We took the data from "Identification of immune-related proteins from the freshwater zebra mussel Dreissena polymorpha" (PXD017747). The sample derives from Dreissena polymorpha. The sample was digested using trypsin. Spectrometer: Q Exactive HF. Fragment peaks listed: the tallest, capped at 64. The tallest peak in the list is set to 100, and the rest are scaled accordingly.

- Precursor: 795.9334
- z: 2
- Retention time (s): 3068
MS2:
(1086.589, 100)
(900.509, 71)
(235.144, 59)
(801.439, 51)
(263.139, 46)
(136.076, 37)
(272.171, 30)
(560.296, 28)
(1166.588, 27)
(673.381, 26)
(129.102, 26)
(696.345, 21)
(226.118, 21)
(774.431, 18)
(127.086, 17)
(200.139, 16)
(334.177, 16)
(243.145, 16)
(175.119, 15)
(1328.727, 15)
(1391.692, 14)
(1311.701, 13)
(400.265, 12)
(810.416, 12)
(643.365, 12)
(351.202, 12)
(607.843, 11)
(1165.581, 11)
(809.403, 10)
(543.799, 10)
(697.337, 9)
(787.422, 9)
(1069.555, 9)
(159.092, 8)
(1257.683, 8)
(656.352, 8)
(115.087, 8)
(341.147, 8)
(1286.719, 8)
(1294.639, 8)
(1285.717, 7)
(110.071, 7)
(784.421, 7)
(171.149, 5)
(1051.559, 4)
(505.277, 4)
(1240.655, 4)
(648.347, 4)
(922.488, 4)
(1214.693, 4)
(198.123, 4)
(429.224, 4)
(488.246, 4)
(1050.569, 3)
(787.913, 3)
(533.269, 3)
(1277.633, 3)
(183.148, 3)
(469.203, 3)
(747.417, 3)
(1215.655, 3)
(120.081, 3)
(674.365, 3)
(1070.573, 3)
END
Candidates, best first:
#1 YVAK(carb)WVQIC(cam)KPR (90%)
Modified residues: carbamylation on K4 and carbamidomethylation on C9
Formula: C73H115N21O17S
Precursor error: +1.4 ppm
Cleavages seen: 10 of 11
Source protein: phosphoenolpyruvate carboxykinase (GTP) (DPMN_174514, A0A9D4E6I1)
Location: 48-59
Protein's organism: Dreissena polymorpha
Observed mass: 1589.852 Da
Residues the ladder does not order: Y1-V2
Peak labels:
1086.59: y8+
900.51: y7+
235.14: a2+
801.44: y6+
263.14: b2+
136.08: imm(Y)
272.17: y2+
560.30: y4+
673.38: y5+
334.18: b3+
243.15: internal AK(carb)
175.12: y1+
1328.73: y10+
1311.70: y10-NH3+
400.27: y3+
543.80: y8++
787.42: parent-NH3++
1069.56: y8-NH3+
159.09: imm(W)
1257.68: y9+
656.35: y5-NH3+
784.42: y6-NH3+
505.28: b4+
1240.66: y9-NH3+
429.22: internal AK(carb)W
488.25: b4-NH3+